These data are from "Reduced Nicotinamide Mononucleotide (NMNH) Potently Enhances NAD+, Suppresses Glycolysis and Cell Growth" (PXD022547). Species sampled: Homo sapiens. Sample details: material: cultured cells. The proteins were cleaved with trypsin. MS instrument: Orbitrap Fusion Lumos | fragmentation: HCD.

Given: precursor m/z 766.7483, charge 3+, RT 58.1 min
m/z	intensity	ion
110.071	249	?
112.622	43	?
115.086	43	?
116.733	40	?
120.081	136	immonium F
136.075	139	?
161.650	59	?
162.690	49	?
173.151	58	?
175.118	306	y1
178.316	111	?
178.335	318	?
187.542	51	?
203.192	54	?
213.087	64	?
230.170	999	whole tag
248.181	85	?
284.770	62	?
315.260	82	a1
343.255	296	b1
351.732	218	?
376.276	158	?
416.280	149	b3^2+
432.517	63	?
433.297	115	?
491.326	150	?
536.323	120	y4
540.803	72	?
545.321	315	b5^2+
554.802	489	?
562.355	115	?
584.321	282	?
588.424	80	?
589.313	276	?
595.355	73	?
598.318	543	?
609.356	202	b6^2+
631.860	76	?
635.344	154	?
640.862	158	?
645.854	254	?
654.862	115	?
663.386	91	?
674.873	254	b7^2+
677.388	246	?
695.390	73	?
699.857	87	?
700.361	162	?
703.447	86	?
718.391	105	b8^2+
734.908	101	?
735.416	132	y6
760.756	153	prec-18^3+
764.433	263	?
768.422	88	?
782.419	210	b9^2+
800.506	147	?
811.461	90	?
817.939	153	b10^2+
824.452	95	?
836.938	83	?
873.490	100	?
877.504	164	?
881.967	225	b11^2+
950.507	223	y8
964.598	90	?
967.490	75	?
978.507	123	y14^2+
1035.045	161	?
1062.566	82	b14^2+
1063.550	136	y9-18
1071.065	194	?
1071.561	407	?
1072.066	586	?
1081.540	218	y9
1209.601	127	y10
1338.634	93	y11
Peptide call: (tmt)-LMK(tmt)EEQMSQAQLFTR - 99%
Molecular formula: C94[13C]8H170N24[15N]2O29S2
Theoretical neutral mass: 2297.2278 Da
Mass error: -2.0 ppm
Share of listed intensity explained: 37%
From protein: Acyl-coenzyme A thioesterase THEM4 (THEM4, Q5T1C6)
Observed mass: 2297.223 Da